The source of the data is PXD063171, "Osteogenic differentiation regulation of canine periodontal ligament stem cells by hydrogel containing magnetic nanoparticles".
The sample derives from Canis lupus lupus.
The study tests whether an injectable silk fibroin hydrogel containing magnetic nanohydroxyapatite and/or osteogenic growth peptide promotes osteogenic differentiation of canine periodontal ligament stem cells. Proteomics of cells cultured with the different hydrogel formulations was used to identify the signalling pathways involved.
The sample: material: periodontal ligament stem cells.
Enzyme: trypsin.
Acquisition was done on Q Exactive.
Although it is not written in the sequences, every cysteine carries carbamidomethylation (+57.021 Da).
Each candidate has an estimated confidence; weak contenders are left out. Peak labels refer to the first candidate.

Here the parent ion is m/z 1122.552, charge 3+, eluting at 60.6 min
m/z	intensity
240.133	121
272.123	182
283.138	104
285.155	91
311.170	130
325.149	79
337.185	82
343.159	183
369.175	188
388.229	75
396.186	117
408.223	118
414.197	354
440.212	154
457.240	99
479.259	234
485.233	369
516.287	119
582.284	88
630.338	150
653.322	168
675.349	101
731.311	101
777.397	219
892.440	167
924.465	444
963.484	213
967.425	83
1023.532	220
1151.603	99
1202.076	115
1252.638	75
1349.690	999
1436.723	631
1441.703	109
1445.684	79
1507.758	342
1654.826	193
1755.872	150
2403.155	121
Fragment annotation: {"388.229": "y_3 +NVR", "516.287": "y_5 +GA", "777.397": "y_7 +FN", "924.465": "y_8 +F", "1023.532": "y_9 +V", "1252.638": "y_11 +TQ", "1349.690": "y_12 +P", "675.349": "y_12²⁺", "1436.723": "y_13 +S", "1507.758": "y_14 +A", "1654.826": "y_15 +F", "1755.872": "y_16 +T", "2403.155": "y_22", "1202.076": "y_22²⁺", "272.123": "b_3 +AEA", "343.159": "b_4 +A", "414.197": "b_5 +A", "485.233": "b_6 +A", "582.284": "b_7 +P", "653.322": "b_8 +A", "892.440": "b_11 +PAA", "963.484": "b_12 +A", "325.149": "b_4-H2O", "396.186": "b_5-H2O", "1445.684": "b_17-H2O", "457.240": "a_6", "240.133": "int AAP", "283.138": "int PGQ", "285.155": "int ANV", "311.170": "int AAAP", "337.185": "int APAP", "408.223": "int PAPAA", "479.259": "int PAPAAA"}
Interpretation: AEAAAAPAPAAAPGQMSFTFASPTQVFFNGANVR
ID confidence: firm
PTMs: none
Molecular formula: C151H225N41O45S
Theoretical neutral mass: 3364.6299 Da
Matched intensity: 88%
Backbone bonds with an ion: 19 of 33
Source protein: ATP synthase F(1) complex subunit delta, mitochondrial (ATP5F1D, A0A8C0QPC2)
Taxon: Canis lupus
Residues whose order the peaks leave open: A1-A3, P9-A11, P13-F18, T24-Q25, F28-N29, G30-A31, N32-R34